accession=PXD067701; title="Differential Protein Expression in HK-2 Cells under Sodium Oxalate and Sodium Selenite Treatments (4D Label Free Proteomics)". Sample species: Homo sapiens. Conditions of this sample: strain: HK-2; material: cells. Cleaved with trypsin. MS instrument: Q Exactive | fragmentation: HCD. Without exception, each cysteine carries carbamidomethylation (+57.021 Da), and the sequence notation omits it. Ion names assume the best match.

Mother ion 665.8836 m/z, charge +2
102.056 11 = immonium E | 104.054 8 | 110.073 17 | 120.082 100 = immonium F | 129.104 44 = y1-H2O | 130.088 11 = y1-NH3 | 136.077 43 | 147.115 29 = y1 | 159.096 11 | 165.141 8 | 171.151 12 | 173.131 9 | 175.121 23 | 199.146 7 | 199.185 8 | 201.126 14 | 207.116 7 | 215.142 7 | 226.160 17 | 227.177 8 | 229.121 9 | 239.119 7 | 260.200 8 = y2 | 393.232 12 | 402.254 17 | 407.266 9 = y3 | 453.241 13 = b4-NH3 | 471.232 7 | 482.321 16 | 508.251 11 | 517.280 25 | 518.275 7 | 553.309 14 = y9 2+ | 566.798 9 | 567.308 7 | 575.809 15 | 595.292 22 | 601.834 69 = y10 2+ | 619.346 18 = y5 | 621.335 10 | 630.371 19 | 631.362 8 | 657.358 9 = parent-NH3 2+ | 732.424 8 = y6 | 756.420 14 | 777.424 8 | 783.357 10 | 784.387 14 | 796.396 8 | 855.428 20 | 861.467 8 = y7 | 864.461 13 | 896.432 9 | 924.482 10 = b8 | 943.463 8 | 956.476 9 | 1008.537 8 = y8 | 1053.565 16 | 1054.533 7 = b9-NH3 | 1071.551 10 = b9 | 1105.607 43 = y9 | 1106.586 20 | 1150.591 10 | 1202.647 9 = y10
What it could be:
  KPPFELPDFIK | 0.99
Modified residues: none; Molecular formula: C66H99N13O16; Calculated monoisotopic mass: 1329.7333 Da; Explained intensity: 44%; Bond coverage: 9 of 10; Source protein: Splicing factor 3B subunit 2 (SF3B2, Q13435); Residues: 519-529; Species: Homo sapiens; Observed mass: 1329.753 Da; Specificity: one end was not made by the enzyme; Order not shown by the fragments: P7-D8